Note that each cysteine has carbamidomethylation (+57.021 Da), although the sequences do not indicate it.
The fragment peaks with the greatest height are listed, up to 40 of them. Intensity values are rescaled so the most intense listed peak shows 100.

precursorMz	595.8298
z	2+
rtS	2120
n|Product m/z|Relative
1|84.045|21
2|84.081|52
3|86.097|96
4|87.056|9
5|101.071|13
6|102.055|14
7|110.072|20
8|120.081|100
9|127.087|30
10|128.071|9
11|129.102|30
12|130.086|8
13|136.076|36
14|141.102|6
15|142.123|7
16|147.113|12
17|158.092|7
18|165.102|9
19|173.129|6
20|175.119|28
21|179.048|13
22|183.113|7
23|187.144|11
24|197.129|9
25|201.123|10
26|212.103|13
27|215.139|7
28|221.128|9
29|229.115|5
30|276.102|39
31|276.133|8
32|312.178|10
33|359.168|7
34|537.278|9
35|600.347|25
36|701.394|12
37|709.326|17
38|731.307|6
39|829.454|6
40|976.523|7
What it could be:
1. ITFQTPAGLSR, probability 0.99
Calculated mass: 1189.6455 Da
Precursor mass error: -0.4 ppm
Matched intensity: 50%
Backbone bonds with an ion: 5 of 10
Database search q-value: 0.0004
Observed mass: 1189.645 Da
Annotated peaks: 84.05 immonium Q-NH3; 86.10 immonium L/I; 101.07 immonium Q; 120.08 immonium F; 158.09 y1-NH3; 173.13 internal LS-CO; 175.12 y1; 183.11 internal LS-H2O; 187.14 a2; 197.13 b2-H2O; 201.12 internal LS; 215.14 b2; 276.13 internal FQ; 600.35 y6; 701.39 y7; 829.45 y8; 976.52 y9

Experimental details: Proteins were proteolysed with trypsin. The method of fragmentation was HCD.